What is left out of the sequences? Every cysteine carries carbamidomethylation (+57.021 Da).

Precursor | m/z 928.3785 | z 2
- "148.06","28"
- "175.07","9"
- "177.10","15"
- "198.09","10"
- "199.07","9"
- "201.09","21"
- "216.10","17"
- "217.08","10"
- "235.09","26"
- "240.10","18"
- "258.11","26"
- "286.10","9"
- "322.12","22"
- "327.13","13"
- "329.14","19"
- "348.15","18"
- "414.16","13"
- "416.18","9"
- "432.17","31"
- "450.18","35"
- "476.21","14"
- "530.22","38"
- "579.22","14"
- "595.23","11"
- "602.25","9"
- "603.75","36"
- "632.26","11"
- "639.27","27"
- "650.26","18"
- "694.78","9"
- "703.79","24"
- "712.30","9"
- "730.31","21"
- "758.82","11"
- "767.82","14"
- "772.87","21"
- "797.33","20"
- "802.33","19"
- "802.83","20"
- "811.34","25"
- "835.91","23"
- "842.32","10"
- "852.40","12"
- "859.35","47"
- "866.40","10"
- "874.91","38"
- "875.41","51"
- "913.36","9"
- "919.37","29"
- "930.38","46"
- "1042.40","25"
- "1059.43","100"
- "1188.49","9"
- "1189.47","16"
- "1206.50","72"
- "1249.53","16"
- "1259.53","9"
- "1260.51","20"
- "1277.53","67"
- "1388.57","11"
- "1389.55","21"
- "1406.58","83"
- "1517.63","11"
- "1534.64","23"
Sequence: QDRDSGAEAEFAEQSSE
Confidence: 99%
Next best: none close
Calculated monoisotopic mass: 1854.7504 Da | Explained intensity: 82% | Backbone bonds with an ion: 11 of 16 | Precursor neutral mass: 1854.742 Da | Termini: one end was not made by the enzyme
Annotation: 1059.43 is b10, 1406.58 is b13, 1206.50 is b11, 1277.53 is b12, 859.35 is b8, 930.38 is b9, 530.22 is b10(2+), 603.75 is b11(2+), 450.18 is y4, 432.17 is y4-H2O, 919.37 is precursor-H2O(2+), 148.06 is y1, 639.27 is b12(2+), 235.09 is y2, 258.11 is internal EQ, 1042.40 is b10-NH3, 811.34 is b15(2+), 703.79 is b13(2+), 1534.64 is b14, 322.12 is y3, 201.09 is internal AE, 1389.55 is b13-NH3, 730.31 is b7, 1260.51 is b12-NH3, 802.83 is b15-NH3(2+), 797.33 is y7, 329.14 is internal AEQ, 802.33 is b15-H2O(2+), 240.10 is internal EQ-H2O, 650.26 is y6, 348.15 is internal AEF, 216.10 is a2, 1189.47 is b11-NH3, 476.21 is internal FAEQ, 579.22 is y5, 767.82 is b14(2+), 1388.57 is b13-H2O, 758.82 is b14-H2O(2+), 595.23 is b11-NH3(2+), 842.32 is b8-NH3, 217.08 is y2-H2O, 694.78 is b13-H2O(2+), 1259.53 is b12-H2O, 1188.49 is b11-H2O, 175.07 is internal SS, 712.30 is b7-H2O, 602.25 is b5, 913.36 is b9-NH3, 416.18 is internal AEQS

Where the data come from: The sample: organism: Synechococcus; treatment: cyanophage infection. Proteins were digested with trypsin. Fragmentation was carried out by HCD, with Q Exactive as the instrument.